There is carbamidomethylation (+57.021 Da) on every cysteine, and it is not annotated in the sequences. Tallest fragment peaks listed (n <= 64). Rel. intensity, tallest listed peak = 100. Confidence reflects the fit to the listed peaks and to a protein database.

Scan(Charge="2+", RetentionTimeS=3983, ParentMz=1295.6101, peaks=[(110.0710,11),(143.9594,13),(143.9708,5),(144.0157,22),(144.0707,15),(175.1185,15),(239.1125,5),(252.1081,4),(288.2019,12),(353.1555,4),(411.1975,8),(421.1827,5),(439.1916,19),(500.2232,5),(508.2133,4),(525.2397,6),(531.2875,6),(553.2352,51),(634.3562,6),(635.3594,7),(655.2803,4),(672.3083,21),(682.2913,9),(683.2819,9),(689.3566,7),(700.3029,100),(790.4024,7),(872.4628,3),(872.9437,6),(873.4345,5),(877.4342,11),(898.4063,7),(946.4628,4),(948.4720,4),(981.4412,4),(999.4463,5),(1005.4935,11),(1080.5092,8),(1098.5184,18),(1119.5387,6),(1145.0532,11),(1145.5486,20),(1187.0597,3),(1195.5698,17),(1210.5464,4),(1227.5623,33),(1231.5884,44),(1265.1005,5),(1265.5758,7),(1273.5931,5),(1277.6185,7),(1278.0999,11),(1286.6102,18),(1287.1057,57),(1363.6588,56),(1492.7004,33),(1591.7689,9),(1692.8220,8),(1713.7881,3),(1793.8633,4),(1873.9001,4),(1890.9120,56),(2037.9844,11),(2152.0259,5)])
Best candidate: AETHNFPTTVEPFNGASTGTGGEIR [99%]
Modifications: none | Formula: C111H168N32O40 | Theoretical neutral mass: 2589.2096 Da | Bond coverage: 19 of 24 | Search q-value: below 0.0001 | Measured neutral mass: 2589.206 Da | Order not shown by the fragments: A1-E2, P12-F13, G19-T20, G21-E23
Peak identities: 110.0710 is immonium H; 175.1185 is y1; 239.1125 is internal TH; 252.1081 is internal HN; 288.2019 is y2; 353.1555 is internal THN; 411.1975 is a4; 421.1827 is b4-H2O; 439.1916 is b4; 500.2232 is internal THNF; 525.2397 is a5; 531.2875 is y5; 553.2352 is b5; 672.3083 is a6; 682.2913 is b6-H2O; 683.2819 is b6-NH3; 689.3566 is y7; 700.3029 is b6; 790.4024 is y8; 877.4342 is y9; 898.4063 is b8; 948.4720 is y10; 981.4412 is b9-H2O; 999.4463 is b9; 1005.4935 is y11; 1080.5092 is b10-H2O; 1098.5184 is b10; 1119.5387 is y12; 1145.0532 is y22²⁺; 1145.5486 is y22²⁺+i; 1187.0597 is y23-NH3²⁺; 1195.5698 is y23²⁺; 1227.5623 is b11; 1286.6102 is precursor-H2O²⁺; 1287.1057 is precursor-NH3²⁺; 1363.6588 is y14; 1492.7004 is y15; 1591.7689 is y16; 1692.8220 is y17; 1713.7881 is b16; 1793.8633 is y18; 1873.9001 is y19-NH3; 1890.9120 is y19; 2037.9844 is y20; 2152.0259 is y21

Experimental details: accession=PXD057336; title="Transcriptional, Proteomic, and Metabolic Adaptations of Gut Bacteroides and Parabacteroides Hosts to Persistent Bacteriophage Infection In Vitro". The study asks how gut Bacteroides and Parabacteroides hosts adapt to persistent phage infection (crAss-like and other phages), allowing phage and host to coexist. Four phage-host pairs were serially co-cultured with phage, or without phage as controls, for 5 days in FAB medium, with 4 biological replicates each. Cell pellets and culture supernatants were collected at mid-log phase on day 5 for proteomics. Digested with trypsin. Fragmentation: HCD; instrument: Orbitrap Exploris 480.